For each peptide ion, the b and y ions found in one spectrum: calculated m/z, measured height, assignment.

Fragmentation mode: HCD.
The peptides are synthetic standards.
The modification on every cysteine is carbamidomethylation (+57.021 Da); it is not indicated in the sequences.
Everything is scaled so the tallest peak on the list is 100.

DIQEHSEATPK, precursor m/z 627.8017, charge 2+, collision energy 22
<pre>
229.118 = 45.9% b2
244.166 = 100.0% y2
345.213 = 16.6% y3
357.177 = 31.6% b3
416.250 = 22.3% y4
486.219 = 16.7% b4
513.746 = 94.9% y9 2+
554.749 = 10.5% b10 2+
570.288 = 46.5% y10 2+
623.278 = 87.7% b5
632.325 = 29.1% y6
769.384 = 51.8% y7
839.353 = 19.4% b7
898.427 = 44.5% y8
1011.438 = 45.5% b9
</pre>

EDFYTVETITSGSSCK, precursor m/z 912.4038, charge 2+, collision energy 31
<pre>
147.113 = 5.9% y1
245.077 = 58.9% b2
307.143 = 23.2% y2
392.145 = 41.9% b3
394.175 = 44.1% y3
481.208 = 16.9% y4
538.229 = 36.6% y5
555.209 = 4.7% b4
625.261 = 47.5% y6
656.256 = 6.9% b5
726.309 = 92.1% y7
755.325 = 2.6% b6
839.393 = 32.3% y8
940.440 = 66.7% y9
1069.483 = 100.0% y10
1168.551 = 66.8% y11
1269.599 = 74.4% y12
1432.662 = 21.3% y13
</pre>

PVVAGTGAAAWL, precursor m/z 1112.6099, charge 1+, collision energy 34
<pre>
197.128 = 100.0% b2
296.197 = 93.0% b3
318.181 = 12.8% y2
367.234 = 51.1% b4
389.218 = 1.7% y3
424.255 = 18.2% b5
525.303 = 13.6% b6
582.325 = 18.3% b7
653.362 = 34.7% b8
724.399 = 30.3% b9
795.436 = 14.0% b10
981.515 = 1.3% b11
</pre>

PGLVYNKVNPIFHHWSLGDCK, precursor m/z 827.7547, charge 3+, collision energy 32
<pre>
147.113 = 27.8% y1
155.081 = 66.6% b2
268.166 = 100.0% b3
307.143 = 68.1% y2
367.234 = 31.1% b4
422.170 = 7.5% y3
436.255 = 6.5% b8 2+
479.192 = 18.6% y4
501.727 = 10.4% y8 2+
530.297 = 7.2% b5
570.256 = 16.0% y9 2+
592.276 = 12.6% y5
643.790 = 7.9% y10 2+
679.308 = 35.6% y6
748.859 = 14.9% y12 2+
772.435 = 9.2% b7
805.880 = 12.9% y13 2+
855.414 = 12.9% y14 2+
865.387 = 49.9% y7
919.462 = 13.5% y15 2+
976.483 = 18.1% y16 2+
985.547 = 10.8% b9
1058.015 = 19.0% y17 2+
1088.060 = 10.0% b19 2+
1107.549 = 9.7% y18 2+
1139.505 = 17.2% y9
1192.602 = 8.0% y20 2+
1286.573 = 14.1% y10
1479.811 = 9.2% b13
1496.710 = 14.9% y12
</pre>

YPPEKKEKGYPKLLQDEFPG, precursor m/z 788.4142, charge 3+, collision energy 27
<pre>
173.092 = 100.0% y2
261.123 = 11.3% b2
320.160 = 6.2% y3
487.219 = 1.5% b4
529.287 = 1.6% b9 2+
610.819 = 1.6% b10 2+
615.314 = 1.1% b5
723.393 = 1.3% b12 2+
743.409 = 1.2% b6
779.935 = 1.8% b13 2+
836.477 = 2.4% b14 2+
900.506 = 3.1% b15 2+
958.020 = 5.3% b16 2+
1000.546 = 3.6% b8
1022.541 = 16.7% b17 2+
1052.060 = 8.9% y18 2+
1057.568 = 1.8% b9
1096.075 = 68.4% b18 2+
1143.604 = 1.1% y10
1220.631 = 3.6% b10
</pre>

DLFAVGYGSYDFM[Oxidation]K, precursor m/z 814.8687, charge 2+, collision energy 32
<pre>
147.113 = 3.6% y1
229.118 = 57.8% b2
294.148 = 14.5% y2
376.187 = 100.0% b3
441.217 = 20.4% y3
447.224 = 61.6% b4
513.716 = 0.7% y8 2+
542.226 = 2.2% y9 2+
546.292 = 3.9% b5
556.244 = 15.5% y4
603.314 = 3.8% b6
719.307 = 6.9% y5
806.339 = 9.3% y6
863.360 = 35.7% y7
1026.424 = 15.7% y8
1083.445 = 73.6% y9
1182.514 = 22.8% y10
1253.551 = 12.8% y11
1400.619 = 2.0% y12
</pre>